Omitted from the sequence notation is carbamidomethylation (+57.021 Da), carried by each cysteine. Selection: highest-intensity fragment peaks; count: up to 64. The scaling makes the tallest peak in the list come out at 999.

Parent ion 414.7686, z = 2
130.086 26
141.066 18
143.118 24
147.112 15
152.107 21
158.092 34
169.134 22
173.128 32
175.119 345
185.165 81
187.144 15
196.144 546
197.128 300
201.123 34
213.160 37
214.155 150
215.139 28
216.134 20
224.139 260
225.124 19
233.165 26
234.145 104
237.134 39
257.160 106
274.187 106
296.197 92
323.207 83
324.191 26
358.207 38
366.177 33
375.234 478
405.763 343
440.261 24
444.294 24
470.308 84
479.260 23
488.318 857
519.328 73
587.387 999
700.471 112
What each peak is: 158.09 y1-NH3; 173.13 int(TV-CO); 175.12 y1; 185.17 int(LV-CO); 187.14 int(LT-CO); 197.13 int(LT-H2O); 201.12 int(TV); 213.16 int(LV); 214.16 a2; 215.14 int(LT); 224.14 b2-H2O; 225.12 b2-NH3; 257.16 y2-NH3; 274.19 y2; 323.21 b3-H2O; 324.19 b3-NH3; 358.21 y3-NH3; 375.23 y3; 405.76 precursor-H2O++; 470.31 y4-H2O; 488.32 y4; 587.39 y5; 700.47 y6
Interpretation: QLVLTVR
Conf.: 0.99
Runners-up: nothing close
Elemental formula: C37H69N11O10 | Intensity explained: 80% | Backbone bonds with an ion: 6 of 6 | Species: Mus musculus | Order not fixed by the main ion series: none

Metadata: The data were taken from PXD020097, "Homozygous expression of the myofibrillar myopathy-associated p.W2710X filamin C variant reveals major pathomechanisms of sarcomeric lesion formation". In terms of species, the sample is from Mus musculus. Sample conditions: material: soleus muscle fiber sarcoplasm, laser-microdissected; extract: tryptic digest. Digestion protease: trypsin. Acquisition was done on Q Exactive.